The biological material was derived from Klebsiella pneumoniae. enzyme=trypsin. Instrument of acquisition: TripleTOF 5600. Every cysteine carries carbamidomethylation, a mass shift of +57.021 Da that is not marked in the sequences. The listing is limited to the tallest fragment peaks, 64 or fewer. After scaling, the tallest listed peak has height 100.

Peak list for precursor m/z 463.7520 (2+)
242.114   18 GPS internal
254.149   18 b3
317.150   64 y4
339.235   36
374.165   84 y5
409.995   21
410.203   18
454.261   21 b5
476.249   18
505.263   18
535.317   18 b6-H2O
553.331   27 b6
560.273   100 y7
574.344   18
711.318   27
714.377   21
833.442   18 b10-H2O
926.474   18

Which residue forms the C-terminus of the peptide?
Residue: glycine (G).

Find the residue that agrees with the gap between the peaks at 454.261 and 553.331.
The gap is 99.070, which matches valine (V), residue mass 99.068.

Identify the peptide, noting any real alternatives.
VGPISVGPSGG
Match probability: 0.99

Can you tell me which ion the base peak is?
That's y7 at m/z 560.273, in other words the last 7 residues (SVGPSGG), charge 1+.

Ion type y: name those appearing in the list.
y4, y5 and y7.